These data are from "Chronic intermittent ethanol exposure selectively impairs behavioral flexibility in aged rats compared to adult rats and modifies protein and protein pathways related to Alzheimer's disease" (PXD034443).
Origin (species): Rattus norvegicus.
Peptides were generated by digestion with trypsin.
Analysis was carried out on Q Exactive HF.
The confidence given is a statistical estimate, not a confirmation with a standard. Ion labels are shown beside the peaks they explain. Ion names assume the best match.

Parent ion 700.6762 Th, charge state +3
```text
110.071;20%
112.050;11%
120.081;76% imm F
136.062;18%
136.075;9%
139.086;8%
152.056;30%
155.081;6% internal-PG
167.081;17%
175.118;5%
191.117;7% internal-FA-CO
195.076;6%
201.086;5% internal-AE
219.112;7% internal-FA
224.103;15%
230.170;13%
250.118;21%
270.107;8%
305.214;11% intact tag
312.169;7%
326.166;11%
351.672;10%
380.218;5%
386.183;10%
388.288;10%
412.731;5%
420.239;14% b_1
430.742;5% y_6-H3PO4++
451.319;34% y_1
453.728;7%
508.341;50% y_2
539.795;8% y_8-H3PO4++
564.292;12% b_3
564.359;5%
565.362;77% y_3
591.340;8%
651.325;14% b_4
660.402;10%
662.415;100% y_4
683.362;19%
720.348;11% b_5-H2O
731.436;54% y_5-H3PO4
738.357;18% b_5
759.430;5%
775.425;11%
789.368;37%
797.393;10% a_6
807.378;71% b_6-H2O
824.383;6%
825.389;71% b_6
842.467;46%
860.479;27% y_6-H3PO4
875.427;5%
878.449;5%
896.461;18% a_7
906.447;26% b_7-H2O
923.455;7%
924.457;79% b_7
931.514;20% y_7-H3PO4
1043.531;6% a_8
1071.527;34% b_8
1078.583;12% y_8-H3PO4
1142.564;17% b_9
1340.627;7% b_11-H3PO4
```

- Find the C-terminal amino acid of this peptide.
  K (lysine).

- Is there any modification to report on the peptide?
  Yes, a TMTpro tag on the N-terminus, phosphorylation on S11 and a TMTpro tag on K15.

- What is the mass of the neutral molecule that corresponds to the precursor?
  It is 2099.007 Da, since (m/z − 1.00728) × 3 gives that value.

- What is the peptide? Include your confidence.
  [TMTpro]-DSGSSSVFAES[Phospho]PGGK[TMTpro]
Est. probability: 99%
Next best: none in contention

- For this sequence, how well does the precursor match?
  Theory gives m/z 700.6763; the error is then -0.1 ppm.

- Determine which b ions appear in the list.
  b1, b3, b4, b5, b6, b7, b8 and b9.